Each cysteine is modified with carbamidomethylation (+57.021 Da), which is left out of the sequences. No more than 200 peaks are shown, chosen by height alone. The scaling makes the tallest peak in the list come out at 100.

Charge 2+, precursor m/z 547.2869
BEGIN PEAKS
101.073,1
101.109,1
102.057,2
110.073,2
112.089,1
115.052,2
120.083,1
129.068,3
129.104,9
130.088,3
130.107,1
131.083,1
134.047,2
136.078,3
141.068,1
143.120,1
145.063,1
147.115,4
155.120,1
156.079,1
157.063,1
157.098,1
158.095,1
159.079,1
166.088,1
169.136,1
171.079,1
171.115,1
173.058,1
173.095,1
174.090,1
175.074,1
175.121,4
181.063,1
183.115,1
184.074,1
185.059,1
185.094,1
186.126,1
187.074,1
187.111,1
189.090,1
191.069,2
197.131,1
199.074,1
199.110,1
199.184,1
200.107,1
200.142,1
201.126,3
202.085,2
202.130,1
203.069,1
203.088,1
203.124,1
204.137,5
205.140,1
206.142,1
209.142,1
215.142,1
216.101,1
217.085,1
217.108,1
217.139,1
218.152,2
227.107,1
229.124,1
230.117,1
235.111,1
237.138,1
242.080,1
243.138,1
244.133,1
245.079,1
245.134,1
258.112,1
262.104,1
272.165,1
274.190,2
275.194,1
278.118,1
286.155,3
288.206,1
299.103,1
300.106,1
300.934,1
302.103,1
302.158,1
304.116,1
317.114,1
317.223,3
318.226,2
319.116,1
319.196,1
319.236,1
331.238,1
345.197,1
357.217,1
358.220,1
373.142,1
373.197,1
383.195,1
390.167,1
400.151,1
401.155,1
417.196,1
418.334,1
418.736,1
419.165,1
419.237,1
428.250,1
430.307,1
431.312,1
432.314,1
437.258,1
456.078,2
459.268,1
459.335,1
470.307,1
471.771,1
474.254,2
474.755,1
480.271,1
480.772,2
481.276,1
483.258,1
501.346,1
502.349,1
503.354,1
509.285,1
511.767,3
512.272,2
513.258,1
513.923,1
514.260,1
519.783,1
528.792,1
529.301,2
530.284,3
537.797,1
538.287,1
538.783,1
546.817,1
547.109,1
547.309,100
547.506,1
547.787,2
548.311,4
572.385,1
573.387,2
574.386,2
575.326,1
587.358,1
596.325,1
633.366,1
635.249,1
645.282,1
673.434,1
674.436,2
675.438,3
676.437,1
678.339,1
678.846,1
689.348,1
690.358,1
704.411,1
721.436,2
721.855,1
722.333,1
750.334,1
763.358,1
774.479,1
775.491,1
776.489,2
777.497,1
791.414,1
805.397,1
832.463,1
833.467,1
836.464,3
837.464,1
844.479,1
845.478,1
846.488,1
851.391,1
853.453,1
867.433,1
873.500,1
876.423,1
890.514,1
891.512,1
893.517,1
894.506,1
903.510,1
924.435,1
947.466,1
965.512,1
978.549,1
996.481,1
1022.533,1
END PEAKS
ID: AGEDFDKLAK
Match confidence: very high, 99%
Other possibilities: -
Modifications: none; Elemental formula: C48H76N12O17; Theoretical neutral mass: 1092.5451 Da; Precursor error: +12.9 ppm; Explained intensity: 19%; Bond coverage: 8 of 9; From protein: Foldase protein PrsA (prsA, A0AAW9K2S6); Taxon: Carnobacterium maltaromaticum; Residues the ladder does not order: F5-D6
Assignments: y1 +K (147.115), y2 +A (218.152), y3 +L (331.238), y4 +K (459.335), y6 +FD (721.436), y7 +D (836.464), y7^2 (418.736), y8 +E (965.512), y8^2 (483.258), y9 +G (1022.533), y9^2 (511.767), b2 +AG (129.068), b3 +E (258.112), b4 +D (373.142), b8 (876.423), b9 +A (947.466), y1-H2O (129.104), y1-NH3 (130.088), y2-H2O (200.142), y2-NH3 (201.126), y6-NH3 (704.411), y8-H2O^2 (474.254), a2 (101.073), a3 (230.117), p-H2O^2 (538.287), GED internal (302.103), DKL internal (357.217), immonium K (101.109), immonium E (102.057), immonium F (120.083), y1-H2O 13C (130.107), y2-NH3 13C (202.130), y7^2 13C (419.237), y8-H2O^2 13C (474.755), y9^2 13C (512.272), y7 13C (837.464)

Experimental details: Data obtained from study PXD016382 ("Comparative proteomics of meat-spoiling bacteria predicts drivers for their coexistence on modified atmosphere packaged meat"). Sample conditions: material: bacterial cells; medium: meat simulation medium; time: exponential growth phase. Enzymatic digestion was performed using trypsin. MS instrument: Q Exactive HF-X | fragmentation: HCD.